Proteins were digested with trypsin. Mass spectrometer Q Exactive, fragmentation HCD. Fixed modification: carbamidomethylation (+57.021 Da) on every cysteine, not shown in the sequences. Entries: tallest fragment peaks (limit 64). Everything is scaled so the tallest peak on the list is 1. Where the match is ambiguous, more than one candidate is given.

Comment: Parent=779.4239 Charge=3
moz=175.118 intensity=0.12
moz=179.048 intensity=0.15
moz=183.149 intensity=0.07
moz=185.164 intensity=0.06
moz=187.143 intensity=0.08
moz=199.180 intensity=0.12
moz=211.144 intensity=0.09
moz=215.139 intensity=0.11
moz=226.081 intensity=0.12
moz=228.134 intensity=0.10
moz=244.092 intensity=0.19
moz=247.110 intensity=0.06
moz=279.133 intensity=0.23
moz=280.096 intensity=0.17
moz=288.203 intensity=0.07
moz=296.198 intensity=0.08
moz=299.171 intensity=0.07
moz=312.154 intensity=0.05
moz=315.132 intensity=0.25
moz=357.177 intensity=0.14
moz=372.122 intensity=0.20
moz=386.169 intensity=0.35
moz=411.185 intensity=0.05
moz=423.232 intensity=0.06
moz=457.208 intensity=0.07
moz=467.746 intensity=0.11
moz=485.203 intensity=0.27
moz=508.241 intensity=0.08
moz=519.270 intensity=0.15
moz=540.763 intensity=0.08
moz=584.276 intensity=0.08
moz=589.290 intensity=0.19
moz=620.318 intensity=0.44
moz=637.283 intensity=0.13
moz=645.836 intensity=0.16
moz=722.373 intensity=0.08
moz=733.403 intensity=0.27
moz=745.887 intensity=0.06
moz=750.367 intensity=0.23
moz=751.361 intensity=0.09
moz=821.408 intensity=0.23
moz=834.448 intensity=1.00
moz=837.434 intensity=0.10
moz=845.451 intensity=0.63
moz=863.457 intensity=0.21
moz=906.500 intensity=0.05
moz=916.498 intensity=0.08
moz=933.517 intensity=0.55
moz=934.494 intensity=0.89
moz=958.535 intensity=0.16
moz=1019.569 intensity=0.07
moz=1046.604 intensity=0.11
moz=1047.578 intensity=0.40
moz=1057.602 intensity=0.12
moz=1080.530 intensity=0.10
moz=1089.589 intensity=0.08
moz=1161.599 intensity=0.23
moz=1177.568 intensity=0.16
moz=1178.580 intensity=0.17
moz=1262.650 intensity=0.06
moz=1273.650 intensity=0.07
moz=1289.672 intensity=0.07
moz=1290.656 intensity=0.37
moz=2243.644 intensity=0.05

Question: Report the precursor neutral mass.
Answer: First m/z − 1.00728, then × 3: 2335.250 Da.

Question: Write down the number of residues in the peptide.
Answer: A total of 21 residues.

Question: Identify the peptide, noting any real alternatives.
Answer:
- LPPPSEELALNELVTLTCLAR 98%

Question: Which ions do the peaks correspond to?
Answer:
  175.118 y1
  519.270 y4
  620.318 y5
  733.403 y6
  834.448 y7
  933.517 y8
  1046.604 y9
  1289.672 y11
  211.144 b2
  750.367 b7
  863.457 b8
  934.494 b9
  1047.578 b10
  1290.656 b12
  916.498 y8-NH3
  183.149 a2
  722.373 a7
  187.143 int TL-CO
  215.139 int TL
  226.081 int NE-H2O
  228.134 int LN
  244.092 int NE
  299.171 int ALN
  357.177 int LNE
  411.185 int PPSE
  508.241 int PPPSE
  637.283 int PPPSEE

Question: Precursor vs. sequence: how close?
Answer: m/z calculated: 779.4225. Resulting error: +1.8 ppm.